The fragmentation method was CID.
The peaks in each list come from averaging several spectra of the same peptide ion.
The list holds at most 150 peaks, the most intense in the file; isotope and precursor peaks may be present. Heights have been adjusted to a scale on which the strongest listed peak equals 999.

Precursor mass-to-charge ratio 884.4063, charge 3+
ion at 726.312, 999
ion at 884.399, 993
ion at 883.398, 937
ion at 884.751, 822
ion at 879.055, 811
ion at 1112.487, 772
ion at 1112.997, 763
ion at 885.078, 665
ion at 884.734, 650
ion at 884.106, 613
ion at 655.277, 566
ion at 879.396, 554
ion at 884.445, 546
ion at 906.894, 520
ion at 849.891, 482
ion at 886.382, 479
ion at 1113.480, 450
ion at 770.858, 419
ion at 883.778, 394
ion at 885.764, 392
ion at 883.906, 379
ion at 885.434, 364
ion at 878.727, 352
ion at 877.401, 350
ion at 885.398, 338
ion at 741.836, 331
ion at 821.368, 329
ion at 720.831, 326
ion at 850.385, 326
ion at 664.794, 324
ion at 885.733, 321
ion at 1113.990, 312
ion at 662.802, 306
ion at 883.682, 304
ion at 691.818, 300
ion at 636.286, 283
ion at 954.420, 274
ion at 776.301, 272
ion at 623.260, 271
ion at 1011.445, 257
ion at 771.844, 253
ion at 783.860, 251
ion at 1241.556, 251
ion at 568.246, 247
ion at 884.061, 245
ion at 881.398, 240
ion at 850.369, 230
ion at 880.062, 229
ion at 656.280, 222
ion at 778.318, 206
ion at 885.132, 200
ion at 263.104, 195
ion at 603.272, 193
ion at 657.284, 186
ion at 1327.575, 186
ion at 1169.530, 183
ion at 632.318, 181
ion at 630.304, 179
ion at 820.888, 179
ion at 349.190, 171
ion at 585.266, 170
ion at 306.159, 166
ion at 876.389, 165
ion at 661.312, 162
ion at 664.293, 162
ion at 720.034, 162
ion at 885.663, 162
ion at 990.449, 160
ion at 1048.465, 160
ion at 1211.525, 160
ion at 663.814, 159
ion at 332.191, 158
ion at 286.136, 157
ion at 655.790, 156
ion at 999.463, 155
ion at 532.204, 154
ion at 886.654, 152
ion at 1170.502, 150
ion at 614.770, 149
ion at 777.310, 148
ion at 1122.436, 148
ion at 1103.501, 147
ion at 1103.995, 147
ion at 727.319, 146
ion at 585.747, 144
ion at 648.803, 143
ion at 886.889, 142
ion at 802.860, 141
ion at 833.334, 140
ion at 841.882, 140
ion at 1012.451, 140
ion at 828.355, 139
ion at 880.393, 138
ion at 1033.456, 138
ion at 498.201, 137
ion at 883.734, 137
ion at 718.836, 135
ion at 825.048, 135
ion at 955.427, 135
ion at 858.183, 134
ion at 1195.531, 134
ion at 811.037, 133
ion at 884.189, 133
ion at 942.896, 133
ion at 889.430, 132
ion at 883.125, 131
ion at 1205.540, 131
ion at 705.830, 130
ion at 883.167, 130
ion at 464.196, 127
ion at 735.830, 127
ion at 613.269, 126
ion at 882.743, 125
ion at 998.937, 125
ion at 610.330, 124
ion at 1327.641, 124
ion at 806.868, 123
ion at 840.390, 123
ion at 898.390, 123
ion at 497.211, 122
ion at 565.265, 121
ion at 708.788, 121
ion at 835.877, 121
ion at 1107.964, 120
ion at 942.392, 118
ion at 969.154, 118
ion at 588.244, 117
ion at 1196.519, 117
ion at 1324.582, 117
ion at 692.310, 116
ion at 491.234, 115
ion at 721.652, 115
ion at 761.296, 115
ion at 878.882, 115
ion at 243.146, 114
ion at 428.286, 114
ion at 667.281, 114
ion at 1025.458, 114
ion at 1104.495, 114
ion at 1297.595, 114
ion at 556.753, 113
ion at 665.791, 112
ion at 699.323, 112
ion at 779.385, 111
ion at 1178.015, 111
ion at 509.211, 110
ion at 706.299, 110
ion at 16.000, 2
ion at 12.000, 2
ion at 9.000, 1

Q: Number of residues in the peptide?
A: A total of 26 residues.

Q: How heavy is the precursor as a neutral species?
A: Multiplying (m/z − 1.00728) by 3 gives a neutral mass of 2650.197 Da.

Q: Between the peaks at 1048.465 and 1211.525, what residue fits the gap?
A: The interval measures 163.060 and matches tyrosine (Y), residue mass 163.063.

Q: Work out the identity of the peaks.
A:
* 306.159 = y2 +MR
* 568.246 = y4 +FD
* 655.277 = y5 +S
* 726.312 = y6 +A
* 954.420 = y8 +DL
* 1011.445 = y9 +G
* 1112.487 = y10 +T
* 556.753 = y10 2+
* 585.266 = y11 2+ +G
* 1327.575 = y13 +GT
* 664.293 = y13 2+
* 720.831 = y14 2+ +I
* 1048.465 = b11
* 1211.525 = b12 +Y
* 1324.582 = b13 +I
* 662.802 = b13 2+
* 741.836 = b15 2+ +GT
* 906.894 = b19 2+
* 998.937 = b21 2+ +LA
* 497.211 = y9-H2O 2+
* 655.790 = y13-NH3 2+
* 1196.519 = y23-H2O 2+
* 623.260 = b7-NH3
* 898.390 = b19-NH3 2+
* 990.449 = b21-NH3 2+
* 1033.456 = b22-H2O 2+
* 878.727 = prec-NH3 3+
* 884.399 = prec 3+
* 286.136 = GDL internal
* 656.280 = y5 iso1
* 657.284 = y5 iso2
* 727.319 = y6 iso1
* 879.055 = prec-NH3 3+ iso1
* 879.396 = prec-NH3 3+ iso2
* 884.734 = prec 3+ iso1
* 885.078 = prec 3+ iso2
* 885.398 = prec 3+ iso3
* 955.427 = y8 iso1
* 1012.451 = y9 iso1
* 1113.480 = y10 iso1

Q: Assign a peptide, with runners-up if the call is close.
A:
1) AVAADPN[+0.9840]GHDVYIGTGTGDLASFDMR, 0.99

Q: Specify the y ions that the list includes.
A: y2, y4, y5, y6, y8, y9, y10, y11, y13 and y14.